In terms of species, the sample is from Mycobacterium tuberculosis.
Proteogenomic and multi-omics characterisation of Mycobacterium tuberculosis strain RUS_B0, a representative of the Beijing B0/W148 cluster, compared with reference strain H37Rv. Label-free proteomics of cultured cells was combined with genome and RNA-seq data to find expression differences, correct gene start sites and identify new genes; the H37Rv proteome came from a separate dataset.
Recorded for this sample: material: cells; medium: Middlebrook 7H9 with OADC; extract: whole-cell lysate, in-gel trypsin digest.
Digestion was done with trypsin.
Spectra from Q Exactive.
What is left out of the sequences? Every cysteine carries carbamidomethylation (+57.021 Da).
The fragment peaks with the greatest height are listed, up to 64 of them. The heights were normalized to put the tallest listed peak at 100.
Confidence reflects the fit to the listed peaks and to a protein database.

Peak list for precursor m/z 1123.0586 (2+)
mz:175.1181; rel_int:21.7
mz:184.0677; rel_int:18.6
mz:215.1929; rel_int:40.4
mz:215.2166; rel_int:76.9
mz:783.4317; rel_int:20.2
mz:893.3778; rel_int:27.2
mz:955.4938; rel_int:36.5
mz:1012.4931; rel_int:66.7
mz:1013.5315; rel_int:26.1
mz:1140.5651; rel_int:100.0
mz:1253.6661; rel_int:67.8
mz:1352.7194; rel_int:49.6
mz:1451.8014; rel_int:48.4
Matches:
  EGETYDVVVLGAGPVGQNVADR (0.90)
Calculated mass: 2244.1022 Da; Error: +0.2 ppm; Matched intensity: 59%; Bond coverage: 6 of 21; Measured neutral mass: 2244.103 Da; Order not fixed by the main ion series: E1-V7, G11-G13, P14-D21
Peaks accounted for:
y1	175.1181
y9	955.4938
y12	1140.5651
y13	1253.6661
y14	1352.7194
y15	1451.8014
b8	893.3778